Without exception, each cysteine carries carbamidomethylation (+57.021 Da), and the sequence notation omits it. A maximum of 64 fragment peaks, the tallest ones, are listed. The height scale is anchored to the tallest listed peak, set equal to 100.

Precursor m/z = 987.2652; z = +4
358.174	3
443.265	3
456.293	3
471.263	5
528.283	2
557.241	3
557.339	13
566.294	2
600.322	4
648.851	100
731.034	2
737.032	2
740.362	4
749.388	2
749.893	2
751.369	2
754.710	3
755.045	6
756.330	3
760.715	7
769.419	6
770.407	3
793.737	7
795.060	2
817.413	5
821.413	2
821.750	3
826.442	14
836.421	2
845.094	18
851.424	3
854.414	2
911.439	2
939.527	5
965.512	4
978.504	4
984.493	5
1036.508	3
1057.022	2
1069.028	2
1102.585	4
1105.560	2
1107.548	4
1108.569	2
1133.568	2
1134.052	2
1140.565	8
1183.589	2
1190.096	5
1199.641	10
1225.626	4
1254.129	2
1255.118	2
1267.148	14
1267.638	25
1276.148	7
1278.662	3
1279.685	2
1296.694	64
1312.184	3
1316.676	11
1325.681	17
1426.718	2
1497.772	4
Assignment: APVECPSLGPVPHRPPFEPGSAVATVPPYLGPDTPALR (secure)
Modifications: only the fixed ones
Monoisotopic mass: 3945.0247 Da
Mass error: +1.8 ppm
Intensity explained: 80%
Order not fixed by the main ion series: A1-C5, P6-L8, P10-V11, P12-R14, P15-E18, P19-S21, P32-D33, P35-R38
Fragment annotation:
358.174	3 (internal-PPY)
443.265	3 (unassigned)
456.293	3 (y4)
471.263	5 (internal-PPYL)
528.283	2 (internal-PPYLG)
557.241	3 (b5)
557.339	13 (y5)
566.294	2 (unassigned)
600.322	4 (y11^2)
648.851	100 (y12^2)
731.034	2 (unassigned)
737.032	2 (b21^3)
740.362	4 (unassigned)
749.388	2 (b14^2)
749.893	2 (b14^2 13C)
751.369	2 (unassigned)
754.710	3 (unassigned)
755.045	6 (unassigned)
756.330	3 (unassigned)
760.715	7 (b22^3)
769.419	6 (y7)
770.407	3 (unassigned)
793.737	7 (b23^3)
795.060	2 (unassigned)
817.413	5 (b24^3)
821.413	2 (unassigned)
821.750	3 (unassigned)
826.442	14 (y8)
836.421	2 (unassigned)
845.094	18 (unassigned)
851.424	3 (unassigned)
854.414	2 (b8)
911.439	2 (b9)
939.527	5 (y9)
965.512	4 (unassigned)
978.504	4 (unassigned)
984.493	5 (b18^2)
1036.508	3 (unassigned)
1057.022	2 (unassigned)
1069.028	2 (unassigned)
1102.585	4 (y10)
1105.560	2 (unassigned)
1107.548	4 (b11)
1108.569	2 (unassigned)
1133.568	2 (unassigned)
1134.052	2 (unassigned)
1140.565	8 (b22^2)
1183.589	2 (unassigned)
1190.096	5 (b23^2)
1199.641	10 (y11)
1225.626	4 (b24^2)
1254.129	2 (unassigned)
1255.118	2 (unassigned)
1267.148	14 (b25-H2O^2)
1267.638	25 (b25-NH3^2)
1276.148	7 (b25^2)
1278.662	3 (unassigned)
1279.685	2 (y12-NH3)
1296.694	64 (y12)
1312.184	3 (unassigned)
1316.676	11 (b26-H2O^2)
1325.681	17 (b26^2)
1426.718	2 (unassigned)
1497.772	4 (b14)

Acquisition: The biological source of the sample is Homo sapiens. Enzymatic digestion was performed using trypsin. Fragmentation: HCD.